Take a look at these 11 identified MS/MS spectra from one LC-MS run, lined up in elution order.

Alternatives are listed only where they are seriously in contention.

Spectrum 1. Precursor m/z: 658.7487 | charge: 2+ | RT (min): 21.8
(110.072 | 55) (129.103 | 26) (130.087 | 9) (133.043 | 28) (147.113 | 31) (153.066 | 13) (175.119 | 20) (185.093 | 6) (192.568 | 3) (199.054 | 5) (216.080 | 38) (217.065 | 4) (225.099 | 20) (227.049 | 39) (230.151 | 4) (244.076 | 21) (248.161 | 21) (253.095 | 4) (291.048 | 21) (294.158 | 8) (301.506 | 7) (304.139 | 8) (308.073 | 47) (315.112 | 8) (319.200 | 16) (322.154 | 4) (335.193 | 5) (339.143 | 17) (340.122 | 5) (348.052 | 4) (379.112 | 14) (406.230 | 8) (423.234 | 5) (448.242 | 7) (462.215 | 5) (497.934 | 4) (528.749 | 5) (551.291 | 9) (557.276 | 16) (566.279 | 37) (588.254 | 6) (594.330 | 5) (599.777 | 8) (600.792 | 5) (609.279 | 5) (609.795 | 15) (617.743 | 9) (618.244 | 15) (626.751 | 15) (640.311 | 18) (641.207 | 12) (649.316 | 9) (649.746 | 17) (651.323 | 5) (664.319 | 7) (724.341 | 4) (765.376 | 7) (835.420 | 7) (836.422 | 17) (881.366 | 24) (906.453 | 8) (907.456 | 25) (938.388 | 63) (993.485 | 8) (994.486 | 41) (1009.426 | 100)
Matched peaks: 1009.426 = y10; 938.388 = y9; 308.073 = b2; 147.113 = y1; 133.043 = a1; 129.103 = y1-H2O; 881.366 = y8; 244.076 = b2-CH4SO; 248.161 = y2; 649.746 = precursor-H2O^2; 319.200 = y3; 626.751 = precursor-CH4SO^2; 379.112 = b3; 130.087 = y1-NH3; 315.112 = b3-CH4SO; 664.319 = y6; 448.242 = y4; 230.151 = y2-H2O
Best match: C(+57.02)M(+15.99)AGGC(+57.02)SEEATK - firm

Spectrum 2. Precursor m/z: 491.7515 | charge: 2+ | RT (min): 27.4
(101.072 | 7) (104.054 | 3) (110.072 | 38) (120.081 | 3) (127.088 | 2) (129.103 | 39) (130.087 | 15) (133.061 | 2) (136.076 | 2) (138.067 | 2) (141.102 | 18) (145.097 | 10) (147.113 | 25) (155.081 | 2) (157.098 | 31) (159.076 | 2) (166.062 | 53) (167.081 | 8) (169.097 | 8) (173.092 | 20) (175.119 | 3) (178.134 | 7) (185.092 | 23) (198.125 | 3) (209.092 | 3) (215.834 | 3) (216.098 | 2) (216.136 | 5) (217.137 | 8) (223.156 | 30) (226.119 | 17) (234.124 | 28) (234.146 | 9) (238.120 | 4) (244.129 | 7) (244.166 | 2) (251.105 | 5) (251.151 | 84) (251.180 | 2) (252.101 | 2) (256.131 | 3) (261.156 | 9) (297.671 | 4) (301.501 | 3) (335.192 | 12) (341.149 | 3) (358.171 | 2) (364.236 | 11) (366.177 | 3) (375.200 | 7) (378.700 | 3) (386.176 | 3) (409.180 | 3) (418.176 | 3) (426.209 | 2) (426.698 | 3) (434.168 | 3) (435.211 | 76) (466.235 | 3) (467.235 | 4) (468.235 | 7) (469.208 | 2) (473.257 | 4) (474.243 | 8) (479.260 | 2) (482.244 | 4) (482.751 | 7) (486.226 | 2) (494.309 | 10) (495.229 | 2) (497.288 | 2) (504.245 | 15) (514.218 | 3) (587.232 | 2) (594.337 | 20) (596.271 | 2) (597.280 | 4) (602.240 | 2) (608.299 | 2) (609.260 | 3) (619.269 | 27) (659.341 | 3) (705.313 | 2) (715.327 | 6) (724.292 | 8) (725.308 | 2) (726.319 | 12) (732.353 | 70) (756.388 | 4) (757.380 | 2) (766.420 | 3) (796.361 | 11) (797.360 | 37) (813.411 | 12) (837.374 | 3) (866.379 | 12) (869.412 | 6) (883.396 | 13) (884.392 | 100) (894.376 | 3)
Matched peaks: 251.151 = b2; 435.211 = y7^2; 732.353 = y6; 129.103 = y1-H2O; 110.072 = imm(H); 223.156 = a2; 619.269 = y5; 147.113 = y1; 130.087 = y1-NH3; 504.245 = y4; 364.236 = b3; 261.156 = y2; 482.751 = precursor-H2O^2; 244.129 = y2-NH3; 375.200 = y3; 869.412 = y7; 715.327 = y6-NH3; 426.698 = y7-NH3^2; 366.177 = int. HID; 479.260 = b4; 608.299 = b5; 358.171 = y3-NH3; 426.209 = y7-H2O^2; 602.240 = y5-NH3
Best match: IHIDENNK - firm

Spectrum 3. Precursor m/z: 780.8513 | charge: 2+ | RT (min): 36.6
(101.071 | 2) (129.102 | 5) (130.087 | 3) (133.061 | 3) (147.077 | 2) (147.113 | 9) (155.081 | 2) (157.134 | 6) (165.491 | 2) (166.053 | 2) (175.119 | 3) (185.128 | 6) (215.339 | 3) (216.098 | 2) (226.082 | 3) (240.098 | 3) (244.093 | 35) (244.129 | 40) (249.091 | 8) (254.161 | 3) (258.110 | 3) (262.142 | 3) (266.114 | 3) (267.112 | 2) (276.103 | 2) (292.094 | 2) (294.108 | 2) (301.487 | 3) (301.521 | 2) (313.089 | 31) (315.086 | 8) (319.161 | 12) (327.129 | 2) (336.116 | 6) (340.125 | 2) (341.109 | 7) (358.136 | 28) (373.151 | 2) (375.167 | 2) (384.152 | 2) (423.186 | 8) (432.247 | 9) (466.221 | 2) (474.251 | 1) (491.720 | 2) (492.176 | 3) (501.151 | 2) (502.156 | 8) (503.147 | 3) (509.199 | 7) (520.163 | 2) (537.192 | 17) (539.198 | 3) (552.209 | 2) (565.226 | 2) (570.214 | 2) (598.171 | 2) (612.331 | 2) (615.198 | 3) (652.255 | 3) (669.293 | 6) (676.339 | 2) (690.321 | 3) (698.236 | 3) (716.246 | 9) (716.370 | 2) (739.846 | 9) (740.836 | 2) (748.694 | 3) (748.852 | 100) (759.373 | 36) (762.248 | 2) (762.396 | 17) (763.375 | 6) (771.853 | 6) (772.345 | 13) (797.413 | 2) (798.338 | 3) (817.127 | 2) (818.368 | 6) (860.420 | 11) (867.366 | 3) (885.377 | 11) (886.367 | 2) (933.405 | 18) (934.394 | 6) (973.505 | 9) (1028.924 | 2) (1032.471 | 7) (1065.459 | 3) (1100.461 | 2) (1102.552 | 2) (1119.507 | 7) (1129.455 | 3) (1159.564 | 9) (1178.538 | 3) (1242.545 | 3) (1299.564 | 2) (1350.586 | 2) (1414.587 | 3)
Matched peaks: 748.852 = precursor-CH4SO^2; 244.129 = y2-H2O; 772.345 = precursor-NH3^2; 319.161 = y3; 885.377 = b8; 147.113 = y1; 432.247 = y4; 669.293 = b6; 771.853 = precursor-H2O^2; 763.375 = y7; 129.102 = y1-H2O; 254.161 = b2; 798.338 = b7; 262.142 = y2; 1414.587 = b13; 1065.459 = b10-CH4SO; 130.087 = y1-NH3; 1129.455 = b10; 1178.538 = b11-CH4SO; 1242.545 = b11; 867.366 = b8-H2O; 676.339 = y6; 1299.564 = b12; 1350.586 = b13-CH4SO; 565.226 = b10^2; 491.720 = b9^2
Best match: RPGNEDESPM(+15.99)IGDK - firm

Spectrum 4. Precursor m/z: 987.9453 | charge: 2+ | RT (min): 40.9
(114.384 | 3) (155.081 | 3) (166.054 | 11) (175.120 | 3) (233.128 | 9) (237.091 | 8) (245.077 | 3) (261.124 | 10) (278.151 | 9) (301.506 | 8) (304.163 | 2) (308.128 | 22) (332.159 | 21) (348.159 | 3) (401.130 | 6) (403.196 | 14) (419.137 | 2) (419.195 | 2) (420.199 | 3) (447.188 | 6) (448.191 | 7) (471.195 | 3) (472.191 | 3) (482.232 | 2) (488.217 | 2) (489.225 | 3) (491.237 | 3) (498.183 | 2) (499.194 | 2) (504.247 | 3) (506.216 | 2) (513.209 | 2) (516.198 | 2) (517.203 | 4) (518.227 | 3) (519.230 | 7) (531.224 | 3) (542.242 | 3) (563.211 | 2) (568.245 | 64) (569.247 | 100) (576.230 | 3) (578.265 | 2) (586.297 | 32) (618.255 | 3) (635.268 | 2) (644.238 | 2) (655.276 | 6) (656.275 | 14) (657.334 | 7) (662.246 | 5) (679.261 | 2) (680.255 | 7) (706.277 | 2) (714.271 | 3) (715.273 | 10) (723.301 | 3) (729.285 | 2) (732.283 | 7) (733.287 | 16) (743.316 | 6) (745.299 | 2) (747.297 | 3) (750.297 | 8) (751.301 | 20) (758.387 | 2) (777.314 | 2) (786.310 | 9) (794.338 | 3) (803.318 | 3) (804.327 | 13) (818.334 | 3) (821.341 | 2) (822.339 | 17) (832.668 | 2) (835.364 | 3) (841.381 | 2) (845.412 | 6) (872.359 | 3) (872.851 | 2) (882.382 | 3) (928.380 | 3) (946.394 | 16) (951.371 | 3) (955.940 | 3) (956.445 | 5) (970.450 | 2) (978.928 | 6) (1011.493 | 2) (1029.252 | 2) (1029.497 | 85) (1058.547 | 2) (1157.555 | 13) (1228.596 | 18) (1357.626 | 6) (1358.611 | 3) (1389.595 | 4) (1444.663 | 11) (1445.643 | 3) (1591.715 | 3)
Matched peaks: 1029.497 = y10; 586.297 = y5; 1228.596 = y12; 946.394 = b10; 1157.555 = y11; 1444.663 = y14; 657.334 = y6; 1357.626 = y13; 845.412 = y8; 978.928 = precursor-H2O^2; 956.445 = precursor-CH4SO^2 isotope; 1389.595 = b15; 955.940 = precursor-CH4SO^2; 928.380 = b10-H2O; 818.334 = b9; 155.081 = b2; 747.297 = b8; 175.120 = y1; 531.224 = b6; 618.255 = b7; 1591.715 = y15; 513.209 = b6-H2O; 304.163 = y2; 758.387 = y7; 1011.493 = y10-H2O; 729.285 = b8-H2O
Best match: GPASAM(+15.99)SEAQPSSTAPGQER - firm

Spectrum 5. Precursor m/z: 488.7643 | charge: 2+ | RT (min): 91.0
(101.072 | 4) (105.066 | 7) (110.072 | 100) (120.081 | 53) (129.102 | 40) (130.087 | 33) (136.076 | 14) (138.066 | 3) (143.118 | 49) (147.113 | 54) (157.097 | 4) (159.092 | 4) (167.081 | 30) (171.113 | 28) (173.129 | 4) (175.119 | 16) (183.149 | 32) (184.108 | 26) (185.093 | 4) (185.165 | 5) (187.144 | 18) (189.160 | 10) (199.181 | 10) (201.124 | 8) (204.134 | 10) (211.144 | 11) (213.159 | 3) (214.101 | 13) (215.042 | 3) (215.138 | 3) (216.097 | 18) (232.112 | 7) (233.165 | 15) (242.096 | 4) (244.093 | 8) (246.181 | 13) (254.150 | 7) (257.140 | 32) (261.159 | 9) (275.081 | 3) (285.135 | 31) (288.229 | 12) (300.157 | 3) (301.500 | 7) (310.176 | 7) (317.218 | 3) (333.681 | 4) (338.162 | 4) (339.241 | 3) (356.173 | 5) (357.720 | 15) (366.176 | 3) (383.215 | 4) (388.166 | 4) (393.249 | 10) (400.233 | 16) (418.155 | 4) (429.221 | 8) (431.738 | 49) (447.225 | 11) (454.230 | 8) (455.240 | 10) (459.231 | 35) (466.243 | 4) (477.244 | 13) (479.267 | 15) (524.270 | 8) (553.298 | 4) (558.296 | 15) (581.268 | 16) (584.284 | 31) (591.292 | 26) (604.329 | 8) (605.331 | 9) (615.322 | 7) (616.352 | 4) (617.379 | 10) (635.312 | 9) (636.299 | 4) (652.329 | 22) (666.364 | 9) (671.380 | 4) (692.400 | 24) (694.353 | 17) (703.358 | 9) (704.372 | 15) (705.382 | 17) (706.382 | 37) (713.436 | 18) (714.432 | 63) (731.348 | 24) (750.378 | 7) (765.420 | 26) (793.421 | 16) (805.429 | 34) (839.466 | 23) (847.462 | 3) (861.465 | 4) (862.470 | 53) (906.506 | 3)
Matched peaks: 110.072 = imm(H); 147.113 = y1; 120.081 = imm(F); 129.102 = y1-H2O; 130.087 = y1-NH3; 257.140 = a2; 285.135 = b2; 584.284 = b5; 692.400 = y6; 731.348 = b6; 839.466 = y7; 246.181 = y2; 447.225 = int. FAVE; 455.240 = b4; 393.249 = y3; 703.358 = a6; 604.329 = y5-NH3; 356.173 = b3; 338.162 = b3-H2O; 366.176 = b6^2; 300.157 = int. AVE
Best match: HFAVEFVK - firm

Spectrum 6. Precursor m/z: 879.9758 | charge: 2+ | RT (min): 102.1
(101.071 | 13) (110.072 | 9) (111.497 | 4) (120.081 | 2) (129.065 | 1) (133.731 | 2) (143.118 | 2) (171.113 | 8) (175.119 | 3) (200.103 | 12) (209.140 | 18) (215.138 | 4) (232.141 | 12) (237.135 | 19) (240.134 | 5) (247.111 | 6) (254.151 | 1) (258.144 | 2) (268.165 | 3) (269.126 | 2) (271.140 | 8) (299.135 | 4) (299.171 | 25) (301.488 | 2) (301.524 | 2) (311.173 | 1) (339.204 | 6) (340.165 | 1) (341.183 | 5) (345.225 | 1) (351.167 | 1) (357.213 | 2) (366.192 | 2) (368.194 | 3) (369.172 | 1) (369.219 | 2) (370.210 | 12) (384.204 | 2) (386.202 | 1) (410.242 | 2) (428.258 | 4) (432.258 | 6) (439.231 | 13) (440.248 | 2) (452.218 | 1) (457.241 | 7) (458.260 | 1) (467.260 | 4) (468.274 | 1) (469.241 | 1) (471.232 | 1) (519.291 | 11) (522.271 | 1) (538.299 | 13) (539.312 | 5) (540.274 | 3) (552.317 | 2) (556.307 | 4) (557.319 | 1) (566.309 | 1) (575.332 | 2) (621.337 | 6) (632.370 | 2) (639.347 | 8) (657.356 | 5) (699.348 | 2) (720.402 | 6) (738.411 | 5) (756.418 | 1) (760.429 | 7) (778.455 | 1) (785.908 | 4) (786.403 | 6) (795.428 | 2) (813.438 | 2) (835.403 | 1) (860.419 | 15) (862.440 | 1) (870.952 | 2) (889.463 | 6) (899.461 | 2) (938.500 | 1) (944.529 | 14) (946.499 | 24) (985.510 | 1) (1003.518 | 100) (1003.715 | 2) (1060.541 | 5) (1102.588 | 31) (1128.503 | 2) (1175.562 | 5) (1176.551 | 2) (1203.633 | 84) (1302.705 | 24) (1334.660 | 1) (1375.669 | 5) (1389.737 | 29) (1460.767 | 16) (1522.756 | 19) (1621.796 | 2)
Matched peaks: 1003.518 = y10; 1203.633 = y12; 1102.588 = y11; 1389.737 = y14; 299.171 = b3; 1302.705 = y13; 946.499 = y9; 1460.767 = y15; 101.071 = imm(Q); 439.231 = b5-H2O; 538.299 = b6-H2O; 370.210 = b4; 232.141 = y2; 200.103 = int. AQ; 519.291 = y5; 171.113 = b2; 639.347 = b7-H2O; 271.140 = int. AQA; 457.241 = b5; 760.429 = y7; 786.403 = y16-NH3^2; 432.258 = y4; 889.463 = y8; 738.411 = b8-H2O; 657.356 = b7; 240.134 = int. ASV-H2O; 785.908 = y16-H2O^2; 556.307 = b6; 175.119 = y1; 632.370 = y6; 143.118 = a2; 795.428 = b9-H2O; 357.213 = int. VTVG; 813.438 = b9; 258.144 = int. ASV; 756.418 = b8; 386.202 = int. QASV; 985.510 = y10-H2O; 345.225 = y3
Best match: VAQASVTVGGEQISSIGR - good
Probably mixed in: HVFSLDSLPANSQTSR, 2+, precursor 879.94. Ions: 237.135 = b2; 384.204 = b3; 699.348 = b6; 860.419 = y8; 899.461 = b8; 1060.541 = y10; 1175.562 = y11; 1522.756 = y14

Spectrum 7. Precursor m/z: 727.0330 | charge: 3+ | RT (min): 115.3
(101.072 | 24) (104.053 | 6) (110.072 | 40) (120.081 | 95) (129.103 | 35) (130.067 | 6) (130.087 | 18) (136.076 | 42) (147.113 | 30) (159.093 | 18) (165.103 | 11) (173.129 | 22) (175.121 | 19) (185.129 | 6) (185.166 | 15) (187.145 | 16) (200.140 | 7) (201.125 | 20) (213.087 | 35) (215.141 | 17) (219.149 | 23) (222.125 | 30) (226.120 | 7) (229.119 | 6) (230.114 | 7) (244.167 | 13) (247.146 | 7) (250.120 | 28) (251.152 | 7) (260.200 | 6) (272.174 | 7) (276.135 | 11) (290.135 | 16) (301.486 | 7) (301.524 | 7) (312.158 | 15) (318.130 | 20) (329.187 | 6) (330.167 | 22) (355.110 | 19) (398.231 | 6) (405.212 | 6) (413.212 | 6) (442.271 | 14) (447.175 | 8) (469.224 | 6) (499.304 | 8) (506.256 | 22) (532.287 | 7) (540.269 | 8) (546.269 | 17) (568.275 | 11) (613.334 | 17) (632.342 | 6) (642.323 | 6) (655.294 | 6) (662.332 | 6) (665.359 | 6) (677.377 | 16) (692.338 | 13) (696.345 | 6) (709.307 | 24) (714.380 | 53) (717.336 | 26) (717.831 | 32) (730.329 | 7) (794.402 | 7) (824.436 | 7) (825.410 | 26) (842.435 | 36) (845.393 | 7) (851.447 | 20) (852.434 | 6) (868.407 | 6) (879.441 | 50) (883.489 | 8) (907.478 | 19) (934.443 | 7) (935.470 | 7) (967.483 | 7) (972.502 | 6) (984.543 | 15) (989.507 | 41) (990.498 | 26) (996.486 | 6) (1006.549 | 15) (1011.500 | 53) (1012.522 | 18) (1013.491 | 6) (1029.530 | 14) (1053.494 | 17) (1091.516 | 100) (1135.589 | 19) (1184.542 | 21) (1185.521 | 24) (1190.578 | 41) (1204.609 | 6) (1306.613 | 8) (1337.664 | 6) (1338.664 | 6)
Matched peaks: 1091.516 = b9; 120.081 = imm(F); 714.380 = y6; 879.441 = b7; 136.076 = imm(Y); 1190.578 = b10; 989.507 = y8; 110.072 = imm(H); 842.435 = y7; 129.103 = y1-H2O; 147.113 = y1; 825.410 = y7-NH3; 101.072 = imm(Q); 219.149 = a2; 318.130 = int. TSE; 851.447 = a7; 130.087 = y1-NH3; 613.334 = y5; 546.269 = b9^2; 312.158 = int. PDV; 532.287 = b4; 824.436 = y7-H2O; 247.146 = b2; 413.212 = y7-NH3^2; 260.200 = y2; 642.323 = y11-NH3^2; 1338.664 = b11 isotope; 1337.664 = b11
Best match: VFERPSYPDVFQTSEHIK - firm

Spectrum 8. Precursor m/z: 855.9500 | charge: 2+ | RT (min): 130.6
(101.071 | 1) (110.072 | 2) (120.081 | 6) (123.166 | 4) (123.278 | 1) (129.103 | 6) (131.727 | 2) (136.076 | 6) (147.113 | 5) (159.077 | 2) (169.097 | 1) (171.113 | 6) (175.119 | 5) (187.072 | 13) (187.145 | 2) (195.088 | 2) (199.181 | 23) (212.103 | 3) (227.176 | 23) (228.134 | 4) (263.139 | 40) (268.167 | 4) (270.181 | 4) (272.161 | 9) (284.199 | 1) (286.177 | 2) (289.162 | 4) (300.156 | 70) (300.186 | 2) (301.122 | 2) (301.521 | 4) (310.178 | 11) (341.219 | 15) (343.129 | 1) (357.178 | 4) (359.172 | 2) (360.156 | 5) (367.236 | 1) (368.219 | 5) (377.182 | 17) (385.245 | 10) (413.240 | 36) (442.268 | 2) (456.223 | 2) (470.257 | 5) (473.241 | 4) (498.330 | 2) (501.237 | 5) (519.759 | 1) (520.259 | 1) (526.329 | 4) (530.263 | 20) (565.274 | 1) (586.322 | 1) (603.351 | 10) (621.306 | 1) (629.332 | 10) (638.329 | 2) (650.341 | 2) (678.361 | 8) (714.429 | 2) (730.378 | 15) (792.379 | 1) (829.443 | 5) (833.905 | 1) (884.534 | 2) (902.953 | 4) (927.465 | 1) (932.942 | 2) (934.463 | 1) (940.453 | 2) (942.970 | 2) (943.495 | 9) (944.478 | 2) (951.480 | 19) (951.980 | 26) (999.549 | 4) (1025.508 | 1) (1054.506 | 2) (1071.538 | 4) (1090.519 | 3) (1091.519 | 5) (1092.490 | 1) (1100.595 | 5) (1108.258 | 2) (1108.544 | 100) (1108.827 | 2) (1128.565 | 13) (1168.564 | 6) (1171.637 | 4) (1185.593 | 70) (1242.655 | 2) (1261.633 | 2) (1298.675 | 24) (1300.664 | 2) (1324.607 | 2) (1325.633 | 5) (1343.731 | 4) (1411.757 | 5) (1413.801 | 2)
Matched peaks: 300.156 = b3; 1185.593 = y11; 413.240 = b4; 1298.675 = y12; 227.176 = int. IL; 199.181 = int. IL-CO; 530.263 = y4; 341.219 = int. LIGG; 730.378 = y6; 187.072 = b2; 1128.565 = y10; 310.178 = y2; 385.245 = a4; 629.332 = y5; 272.161 = a3; 943.495 = y8; 129.103 = y1-H2O; 171.113 = int. IG; 1168.564 = y11-NH3; 136.076 = imm(Y); 147.113 = y1; 829.443 = y7; 1411.757 = y13; 473.241 = y3; 526.329 = b5; 228.134 = int. IGG; 498.330 = a5; 159.077 = a2; 284.199 = int. LIG; 101.071 = imm(Q)
Best match: GEILIGGQNVTVGYYK - good

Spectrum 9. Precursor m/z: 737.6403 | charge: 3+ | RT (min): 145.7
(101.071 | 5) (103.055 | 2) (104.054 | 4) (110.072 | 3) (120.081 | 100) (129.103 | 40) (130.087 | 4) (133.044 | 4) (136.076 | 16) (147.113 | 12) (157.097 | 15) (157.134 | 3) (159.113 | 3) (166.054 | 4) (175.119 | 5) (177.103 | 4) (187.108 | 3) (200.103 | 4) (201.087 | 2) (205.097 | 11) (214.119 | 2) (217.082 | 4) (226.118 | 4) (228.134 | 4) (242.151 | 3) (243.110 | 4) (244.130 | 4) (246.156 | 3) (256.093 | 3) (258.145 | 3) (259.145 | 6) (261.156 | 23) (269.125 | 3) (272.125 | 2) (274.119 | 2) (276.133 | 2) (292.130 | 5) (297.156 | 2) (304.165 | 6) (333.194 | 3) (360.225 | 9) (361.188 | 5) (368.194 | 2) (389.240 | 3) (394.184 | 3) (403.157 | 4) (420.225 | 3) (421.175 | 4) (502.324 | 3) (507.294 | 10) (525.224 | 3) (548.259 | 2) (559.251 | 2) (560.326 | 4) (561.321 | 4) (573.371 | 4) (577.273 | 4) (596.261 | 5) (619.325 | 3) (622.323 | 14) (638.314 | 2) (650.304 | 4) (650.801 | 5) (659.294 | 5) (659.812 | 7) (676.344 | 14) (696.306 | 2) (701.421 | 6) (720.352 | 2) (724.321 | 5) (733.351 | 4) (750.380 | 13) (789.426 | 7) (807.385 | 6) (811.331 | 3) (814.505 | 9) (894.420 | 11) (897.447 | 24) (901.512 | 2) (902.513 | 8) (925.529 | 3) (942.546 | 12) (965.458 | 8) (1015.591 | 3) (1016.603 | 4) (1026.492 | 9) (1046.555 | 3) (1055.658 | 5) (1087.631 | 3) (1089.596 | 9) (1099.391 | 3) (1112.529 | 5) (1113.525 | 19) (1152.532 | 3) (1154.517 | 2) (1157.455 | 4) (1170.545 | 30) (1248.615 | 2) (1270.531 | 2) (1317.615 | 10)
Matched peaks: 120.081 = imm(F); 136.076 = imm(Y); 676.344 = y6; 894.420 = y8; 965.458 = y9; 807.385 = y7; 1112.529 = y10; 175.119 = y1; 101.071 = imm(Q); 243.110 = b2; 104.054 = imm(M); 133.044 = imm(C(cam)); 246.156 = y2; 1099.391 = b10; 619.325 = y5; 548.259 = y10-NH3^2
Best match: NQASC(+57.02)GSC(+57.02)YAFASMGMLEAR - good

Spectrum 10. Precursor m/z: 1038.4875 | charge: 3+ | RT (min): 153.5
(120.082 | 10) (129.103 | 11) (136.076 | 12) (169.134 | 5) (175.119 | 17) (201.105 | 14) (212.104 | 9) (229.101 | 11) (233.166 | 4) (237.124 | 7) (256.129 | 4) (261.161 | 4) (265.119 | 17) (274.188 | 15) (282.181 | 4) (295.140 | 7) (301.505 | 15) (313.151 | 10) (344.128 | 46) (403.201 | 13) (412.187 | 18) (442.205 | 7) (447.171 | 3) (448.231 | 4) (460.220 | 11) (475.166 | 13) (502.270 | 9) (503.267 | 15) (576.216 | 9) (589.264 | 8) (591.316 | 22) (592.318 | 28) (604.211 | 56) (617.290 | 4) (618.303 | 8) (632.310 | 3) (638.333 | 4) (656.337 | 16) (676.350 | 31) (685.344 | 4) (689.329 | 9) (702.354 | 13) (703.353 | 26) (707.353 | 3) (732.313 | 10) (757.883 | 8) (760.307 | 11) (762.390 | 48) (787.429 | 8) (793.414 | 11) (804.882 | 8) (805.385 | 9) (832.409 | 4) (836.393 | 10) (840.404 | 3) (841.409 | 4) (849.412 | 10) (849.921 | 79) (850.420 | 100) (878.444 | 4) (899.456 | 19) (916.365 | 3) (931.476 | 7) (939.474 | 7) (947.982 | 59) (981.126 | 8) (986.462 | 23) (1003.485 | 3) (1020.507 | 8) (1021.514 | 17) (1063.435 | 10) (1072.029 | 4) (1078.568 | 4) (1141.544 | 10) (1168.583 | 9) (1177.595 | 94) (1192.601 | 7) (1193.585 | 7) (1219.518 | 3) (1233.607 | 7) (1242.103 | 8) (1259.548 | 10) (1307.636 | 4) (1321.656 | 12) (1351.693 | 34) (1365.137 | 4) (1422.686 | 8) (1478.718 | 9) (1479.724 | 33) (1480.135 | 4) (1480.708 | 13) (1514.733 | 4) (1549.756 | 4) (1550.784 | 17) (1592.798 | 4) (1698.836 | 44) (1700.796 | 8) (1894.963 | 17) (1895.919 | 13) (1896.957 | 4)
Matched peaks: 850.420 = y14^2 isotope; 1177.595 = y20^2; 849.921 = y14^2; 947.982 = y16^2; 604.211 = int. PMDME; 762.390 = y6; 344.128 = int. PMD; 1698.836 = y14; 1351.693 = y11; 676.350 = y11^2; 986.462 = y25^3; 899.456 = y7; 1021.514 = y17^2; 1894.963 = y16; 175.119 = y1; 656.337 = int. PNTFPV; 475.166 = int. PMDM; 136.076 = imm(Y); 129.103 = a2; 760.307 = b7; 460.220 = int. PNTF; 313.151 = int. PNT; 1141.544 = y9; 120.082 = imm(F); 1168.583 = y20-H2O^2; 757.883 = y12^2; 1242.103 = y21^2; 939.474 = y16-NH3^2; 1233.607 = y21-NH3^2; 295.140 = int. PNT-H2O; 1514.733 = y12; 1365.137 = y23^2; 1307.636 = y22^2; 1072.029 = y18^2; 841.409 = y14-NH3^2; 1219.518 = b11
Best match: GVPMDMEPNTFPVPSYPINQHPQQAYR - firm

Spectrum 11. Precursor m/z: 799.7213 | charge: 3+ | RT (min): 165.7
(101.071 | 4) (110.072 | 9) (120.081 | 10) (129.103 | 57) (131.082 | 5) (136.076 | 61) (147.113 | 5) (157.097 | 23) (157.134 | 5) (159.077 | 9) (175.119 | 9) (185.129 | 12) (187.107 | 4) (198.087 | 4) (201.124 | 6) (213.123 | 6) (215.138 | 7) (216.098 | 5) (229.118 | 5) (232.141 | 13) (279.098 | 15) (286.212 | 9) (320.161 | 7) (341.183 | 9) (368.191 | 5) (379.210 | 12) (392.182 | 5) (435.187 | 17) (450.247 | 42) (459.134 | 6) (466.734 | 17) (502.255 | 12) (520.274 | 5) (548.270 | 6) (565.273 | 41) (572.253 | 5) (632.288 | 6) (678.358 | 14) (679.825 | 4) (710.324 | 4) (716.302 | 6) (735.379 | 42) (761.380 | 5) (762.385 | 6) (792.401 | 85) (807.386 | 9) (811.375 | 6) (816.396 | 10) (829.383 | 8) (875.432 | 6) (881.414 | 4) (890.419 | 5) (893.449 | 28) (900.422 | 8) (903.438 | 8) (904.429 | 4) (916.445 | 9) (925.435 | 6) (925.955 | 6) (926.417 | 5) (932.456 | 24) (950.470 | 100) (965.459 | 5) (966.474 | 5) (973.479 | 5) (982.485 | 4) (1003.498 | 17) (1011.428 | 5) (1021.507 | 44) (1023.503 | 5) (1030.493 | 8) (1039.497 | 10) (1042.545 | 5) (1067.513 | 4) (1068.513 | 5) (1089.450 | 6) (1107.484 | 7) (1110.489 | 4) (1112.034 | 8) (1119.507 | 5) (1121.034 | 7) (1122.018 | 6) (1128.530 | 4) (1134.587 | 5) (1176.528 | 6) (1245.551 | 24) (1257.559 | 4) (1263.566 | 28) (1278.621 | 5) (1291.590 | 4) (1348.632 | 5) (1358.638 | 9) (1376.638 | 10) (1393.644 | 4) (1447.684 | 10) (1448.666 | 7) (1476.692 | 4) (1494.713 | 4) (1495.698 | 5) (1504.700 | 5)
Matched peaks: 950.470 = y10; 792.401 = y8; 136.076 = imm(Y); 129.103 = a2; 1021.507 = y11; 450.247 = y4; 735.379 = y7; 565.273 = y5; 893.449 = y9; 1263.566 = b12; 1245.551 = b12-H2O; 932.456 = y10-H2O; 157.097 = b2; 1003.498 = y11-H2O; 435.187 = b4; 466.734 = y10-H2O^2; 279.098 = int. YD; 678.358 = y6; 232.141 = y2; 379.210 = y3; 502.255 = y11-H2O^2; 185.129 = int. IA; 1039.497 = y21^2; 120.081 = imm(F); 1376.638 = b13; 816.396 = y17^2; 1447.684 = b14; 110.072 = imm(H); 159.077 = int. GT; 1358.638 = b13-H2O; 916.445 = y19-H2O^2; 175.119 = y1; 807.386 = y17-H2O^2; 903.438 = b8; 1030.493 = y21-H2O^2; 1121.034 = y22^2; 320.161 = b3; 875.432 = y9-H2O; 201.124 = int. SL; 548.270 = b5; 632.288 = b12^2; 1176.528 = b11; 520.274 = a5; 973.479 = y20-NH3^2; 229.118 = int. DI; 1134.587 = y12; 1119.507 = b10; 131.082 = int. GT-CO; 216.098 = int. GTG; 392.182 = int. YDI; 368.191 = y7^2; 965.459 = b20-H2O^2; 157.134 = int. IA-CO; 1504.700 = b15; 881.414 = y18-NH3^2; 1494.713 = y16; 198.087 = int. GTG-H2O; 679.825 = b13-H2O^2
Best match: GVYDIAFHTDGSLAGTGGLDAFGR - firm

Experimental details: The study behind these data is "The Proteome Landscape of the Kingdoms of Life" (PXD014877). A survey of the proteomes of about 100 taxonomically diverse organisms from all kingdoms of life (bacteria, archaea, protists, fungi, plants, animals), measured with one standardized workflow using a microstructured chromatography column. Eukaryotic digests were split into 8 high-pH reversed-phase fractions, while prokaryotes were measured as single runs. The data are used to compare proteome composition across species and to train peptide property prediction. Recorded for this sample: organism: Gallus gallus; fraction: high-pH fraction 7. The digesting enzyme was trypsin. Tandem mass spectra were obtained on Q Exactive by means of HCD fragmentation.